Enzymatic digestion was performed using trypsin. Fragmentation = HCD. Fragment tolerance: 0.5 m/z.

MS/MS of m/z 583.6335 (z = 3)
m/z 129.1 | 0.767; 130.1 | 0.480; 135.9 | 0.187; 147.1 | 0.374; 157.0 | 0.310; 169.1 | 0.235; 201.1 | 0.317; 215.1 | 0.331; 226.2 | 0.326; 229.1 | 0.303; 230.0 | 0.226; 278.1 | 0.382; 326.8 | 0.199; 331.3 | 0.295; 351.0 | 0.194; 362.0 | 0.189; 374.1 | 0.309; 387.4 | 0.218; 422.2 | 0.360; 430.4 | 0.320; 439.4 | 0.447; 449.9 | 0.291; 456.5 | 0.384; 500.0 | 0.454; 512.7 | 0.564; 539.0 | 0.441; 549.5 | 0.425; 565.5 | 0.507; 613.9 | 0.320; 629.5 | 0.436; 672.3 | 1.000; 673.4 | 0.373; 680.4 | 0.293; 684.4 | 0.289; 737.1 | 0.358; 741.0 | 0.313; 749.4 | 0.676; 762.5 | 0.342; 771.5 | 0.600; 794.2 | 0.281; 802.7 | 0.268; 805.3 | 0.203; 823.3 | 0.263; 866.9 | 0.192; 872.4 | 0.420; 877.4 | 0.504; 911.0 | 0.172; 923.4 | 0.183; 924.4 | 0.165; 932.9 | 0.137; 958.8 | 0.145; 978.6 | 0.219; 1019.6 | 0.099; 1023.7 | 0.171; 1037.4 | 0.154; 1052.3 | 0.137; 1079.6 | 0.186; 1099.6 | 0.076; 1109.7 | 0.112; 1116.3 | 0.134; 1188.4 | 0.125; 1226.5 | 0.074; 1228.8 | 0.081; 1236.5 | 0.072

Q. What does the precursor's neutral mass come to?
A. The expression (m/z − 1.00728) × 3 evaluates to 1747.879 Da.

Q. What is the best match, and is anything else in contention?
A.
* LRGTEDVTKDINEMK: 0.99

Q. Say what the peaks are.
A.
129.1  y1-H2O
135.9  b2²⁺
147.1  y1
215.1  b4²⁺
278.1  y2
326.8  y8³⁺
439.4  y7²⁺
539.0  y9²⁺
549.5  b10-H2O²⁺
672.3  b6
673.4  b6 13C
749.4  y6
771.5  b7
872.4  b8
877.4  y7
978.6  y8

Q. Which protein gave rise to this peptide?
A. Solute carrier family 2, facilitated glucose transporter member 2 (Slc2a2, P14246), residues 262 to 276.

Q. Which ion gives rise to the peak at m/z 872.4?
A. The identity of the m/z 872.4 peak is b8: the first 8 residues (LRGTEDVT), charge 1+.